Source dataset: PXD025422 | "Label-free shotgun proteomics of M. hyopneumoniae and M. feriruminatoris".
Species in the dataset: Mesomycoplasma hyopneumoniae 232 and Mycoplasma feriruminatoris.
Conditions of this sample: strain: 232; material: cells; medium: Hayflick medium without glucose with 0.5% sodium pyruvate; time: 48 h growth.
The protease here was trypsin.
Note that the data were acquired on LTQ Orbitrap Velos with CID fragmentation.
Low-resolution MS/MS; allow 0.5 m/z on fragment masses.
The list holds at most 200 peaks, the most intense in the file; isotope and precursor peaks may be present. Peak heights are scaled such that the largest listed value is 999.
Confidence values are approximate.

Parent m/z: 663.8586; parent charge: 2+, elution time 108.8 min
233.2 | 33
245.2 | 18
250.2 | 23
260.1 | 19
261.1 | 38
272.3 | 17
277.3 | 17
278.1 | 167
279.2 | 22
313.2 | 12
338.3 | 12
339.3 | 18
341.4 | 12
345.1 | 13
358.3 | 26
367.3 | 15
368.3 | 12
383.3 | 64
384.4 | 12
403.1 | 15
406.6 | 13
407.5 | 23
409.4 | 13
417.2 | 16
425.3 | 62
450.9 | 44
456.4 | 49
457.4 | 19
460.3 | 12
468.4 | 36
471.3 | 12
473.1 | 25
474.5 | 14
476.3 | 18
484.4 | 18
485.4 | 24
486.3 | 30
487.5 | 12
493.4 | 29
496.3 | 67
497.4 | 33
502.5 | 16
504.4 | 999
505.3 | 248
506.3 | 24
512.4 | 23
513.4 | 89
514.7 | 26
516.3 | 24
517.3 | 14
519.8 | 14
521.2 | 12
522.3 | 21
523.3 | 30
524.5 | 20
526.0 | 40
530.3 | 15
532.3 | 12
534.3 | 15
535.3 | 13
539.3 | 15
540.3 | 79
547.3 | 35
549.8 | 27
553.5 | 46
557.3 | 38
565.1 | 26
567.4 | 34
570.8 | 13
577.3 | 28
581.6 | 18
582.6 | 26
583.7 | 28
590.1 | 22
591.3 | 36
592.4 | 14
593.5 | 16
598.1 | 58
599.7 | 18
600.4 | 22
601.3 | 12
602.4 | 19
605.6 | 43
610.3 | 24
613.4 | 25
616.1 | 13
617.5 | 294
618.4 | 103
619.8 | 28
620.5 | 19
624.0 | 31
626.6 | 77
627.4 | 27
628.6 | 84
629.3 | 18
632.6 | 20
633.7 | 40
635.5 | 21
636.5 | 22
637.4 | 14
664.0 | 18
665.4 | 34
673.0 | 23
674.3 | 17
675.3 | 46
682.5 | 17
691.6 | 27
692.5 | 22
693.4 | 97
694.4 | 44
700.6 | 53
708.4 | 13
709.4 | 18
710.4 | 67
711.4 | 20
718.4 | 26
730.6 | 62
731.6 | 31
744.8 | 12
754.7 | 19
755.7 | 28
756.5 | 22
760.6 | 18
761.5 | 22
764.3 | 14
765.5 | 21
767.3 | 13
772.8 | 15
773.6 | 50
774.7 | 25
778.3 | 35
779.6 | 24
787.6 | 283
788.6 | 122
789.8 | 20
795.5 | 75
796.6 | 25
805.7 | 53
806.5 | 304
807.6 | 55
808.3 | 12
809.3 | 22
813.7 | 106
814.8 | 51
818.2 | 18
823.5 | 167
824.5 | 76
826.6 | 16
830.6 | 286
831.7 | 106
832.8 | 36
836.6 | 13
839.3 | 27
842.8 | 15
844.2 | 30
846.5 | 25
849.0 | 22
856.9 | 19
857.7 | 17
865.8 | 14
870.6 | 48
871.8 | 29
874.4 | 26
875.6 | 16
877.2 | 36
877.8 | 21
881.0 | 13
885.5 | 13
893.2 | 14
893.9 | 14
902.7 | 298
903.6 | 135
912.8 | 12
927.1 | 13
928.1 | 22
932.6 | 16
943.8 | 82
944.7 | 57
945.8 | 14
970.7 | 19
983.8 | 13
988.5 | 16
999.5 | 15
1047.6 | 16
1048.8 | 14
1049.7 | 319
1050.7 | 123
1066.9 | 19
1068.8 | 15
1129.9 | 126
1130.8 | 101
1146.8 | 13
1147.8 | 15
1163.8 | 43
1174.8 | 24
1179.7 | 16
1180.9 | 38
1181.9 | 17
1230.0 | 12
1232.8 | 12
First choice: YNFN[Deamidated]GLIPFLK [99%]
Mass error: +0.5 ppm
Bond coverage: 6 of 10
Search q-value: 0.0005
Source protein: DUF1410 domain-containing protein (mhp447, Q600K8)
Position in protein: 3006-3016
Observed mass: 1325.703 Da
Order taken from the database: Y1-N2, P8-K11
Explained peaks: 504.4: y4, 617.5: y5, 730.6: y6, 787.6: y7, 902.7: y8, 1049.7: y9, 278.1: b2, 425.3: b3, 540.3: b4, 710.4: b6, 823.5: b7, 600.4: y5-NH3, 261.1: b2-NH3, 522.3: b4-H2O, 523.3: b4-NH3, 693.4: b6-NH3, 806.5: b7-NH3, 250.2: a2, 512.4: a4, 505.3: y4 13C, 618.4: y5 13C, 694.4: b6-NH3 13C, 711.4: b6 13C, 731.6: y6 13C, 788.6: y7 13C, 807.6: b7-NH3 13C, 824.5: b7 13C, 903.6: y8 13C, 1050.7: y9 13C